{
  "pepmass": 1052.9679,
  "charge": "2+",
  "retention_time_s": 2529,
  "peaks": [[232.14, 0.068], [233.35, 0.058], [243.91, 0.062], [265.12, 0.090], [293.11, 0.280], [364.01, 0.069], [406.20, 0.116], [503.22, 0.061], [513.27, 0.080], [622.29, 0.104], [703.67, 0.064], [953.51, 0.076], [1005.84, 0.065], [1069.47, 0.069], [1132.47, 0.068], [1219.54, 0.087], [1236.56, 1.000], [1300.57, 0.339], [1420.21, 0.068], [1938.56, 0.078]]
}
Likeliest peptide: YELADNVPASEFM(+15.99)NFEGR, 90%
Mods: oxidation on M13
Mass error: +0.2 ppm
Matched intensity: 71%
Cleavages seen: 6 of 17
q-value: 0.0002
Taxon: Chlorobaculum tepidum
Annotated peaks: y2 232.14; a2 265.12; b2 293.11; b3 406.20; y5 622.29; y9 1132.47; y11-CH4SO 1236.56; y11 1300.57

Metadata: Origin (species): Chlorobaculum tepidum TLS. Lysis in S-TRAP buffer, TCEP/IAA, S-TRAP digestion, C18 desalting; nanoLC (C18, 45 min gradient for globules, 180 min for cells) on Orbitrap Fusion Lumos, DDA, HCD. Conditions of this sample: material: extracellular sulfur globules; time: 40 hours post incubation. Digest: trypsin. Fragmentation mode: HCD.